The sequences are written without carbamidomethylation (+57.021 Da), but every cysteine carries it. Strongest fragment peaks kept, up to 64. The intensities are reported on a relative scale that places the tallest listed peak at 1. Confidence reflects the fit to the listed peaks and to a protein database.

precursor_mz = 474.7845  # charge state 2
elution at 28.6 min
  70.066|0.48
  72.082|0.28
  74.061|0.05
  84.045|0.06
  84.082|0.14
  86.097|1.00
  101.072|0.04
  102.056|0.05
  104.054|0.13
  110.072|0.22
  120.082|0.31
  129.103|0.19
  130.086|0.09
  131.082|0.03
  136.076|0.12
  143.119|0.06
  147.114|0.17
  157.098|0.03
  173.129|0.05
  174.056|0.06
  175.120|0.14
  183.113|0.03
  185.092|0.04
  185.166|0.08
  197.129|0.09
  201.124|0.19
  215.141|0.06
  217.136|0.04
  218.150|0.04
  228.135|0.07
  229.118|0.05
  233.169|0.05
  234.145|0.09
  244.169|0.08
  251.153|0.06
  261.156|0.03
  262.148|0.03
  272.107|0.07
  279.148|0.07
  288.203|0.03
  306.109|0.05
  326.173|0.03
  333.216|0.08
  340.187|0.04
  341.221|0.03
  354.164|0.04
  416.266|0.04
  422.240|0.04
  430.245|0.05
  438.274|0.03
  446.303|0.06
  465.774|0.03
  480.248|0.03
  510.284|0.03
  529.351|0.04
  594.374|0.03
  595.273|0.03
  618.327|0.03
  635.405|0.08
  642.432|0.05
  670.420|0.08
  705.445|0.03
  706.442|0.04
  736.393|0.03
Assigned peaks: 70.066 [immonium P], 84.045 [immonium E-18], 84.082 [immonium K-17], 86.097 [immonium L/I], 102.056 [immonium E], 110.072 [immonium H], 129.103 [y1-18], 130.086 [y1-17], 147.114 [y1], 201.124 [y2-17], 218.150 [y2], 251.153 [a2], 279.148 [b2], 340.187 [internal-PEL], 465.774 [parent-18^2], 618.327 [b5], 670.420 [y6]
Peptide call: [Formyl]-IHPELLAK (confidence 0.35)
Precursor neutral mass: 947.554 Da

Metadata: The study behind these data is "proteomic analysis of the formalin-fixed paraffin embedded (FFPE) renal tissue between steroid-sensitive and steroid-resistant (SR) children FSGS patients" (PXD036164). This one is from Homo sapiens. Sample details: material: kidney biopsy, formalin-fixed paraffin-embedded; clinical group: focal segmental glomerulosclerosis (children). Protein digestion was performed with trypsin. Note that the data were acquired on Q Exactive HF with HCD fragmentation.